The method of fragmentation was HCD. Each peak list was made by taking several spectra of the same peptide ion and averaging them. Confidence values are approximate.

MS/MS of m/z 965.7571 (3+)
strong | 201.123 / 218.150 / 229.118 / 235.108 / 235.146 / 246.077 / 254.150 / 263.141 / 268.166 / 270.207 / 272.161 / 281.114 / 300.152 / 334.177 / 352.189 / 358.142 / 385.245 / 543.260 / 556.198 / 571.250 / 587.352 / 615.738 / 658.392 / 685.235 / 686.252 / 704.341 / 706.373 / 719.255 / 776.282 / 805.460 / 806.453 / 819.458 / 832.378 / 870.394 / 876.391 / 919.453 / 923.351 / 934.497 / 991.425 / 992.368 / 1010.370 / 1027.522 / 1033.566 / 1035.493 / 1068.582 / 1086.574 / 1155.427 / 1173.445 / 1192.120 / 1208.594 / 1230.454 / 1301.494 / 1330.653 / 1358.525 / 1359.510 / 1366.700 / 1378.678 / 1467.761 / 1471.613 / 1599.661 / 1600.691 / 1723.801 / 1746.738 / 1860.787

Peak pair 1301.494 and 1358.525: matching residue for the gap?
The spacing comes out at 57.031. That corresponds to glycine (G), residue mass 57.021.

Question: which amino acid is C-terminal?
It is phenylalanine (F).

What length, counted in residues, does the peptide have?
Peptide length = 26 residues.

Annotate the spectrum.
281.11 y2 +DF, 1035.49 y9, 556.20 b5, 719.26 b6 +Y, 776.28 b7 +G, 923.35 b8 +F, 1010.37 b9 +S, 1173.45 b10 +Y, 1230.45 b11 +G, 615.74 b11^2, 1301.49 b12 +A, 1358.53 b13 +G, 1471.61 b14 +L, 1599.66 b15 +Q, 1746.74 b16 +F, 1860.79 b17 +N, 992.37 b9-H2O, 1155.43 b10-H2O, 300.15 ALD internal, 358.14 PME internal, 571.25 PMENV internal, 1359.51 b13 isotope

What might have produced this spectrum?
{"HDTSDYGFSYGAGLQFNPMENVALDF": "99%"}

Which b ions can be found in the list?
b5, b6, b7, b8, b9, b10, b11, b12, b13, b14, b15, b16 and b17.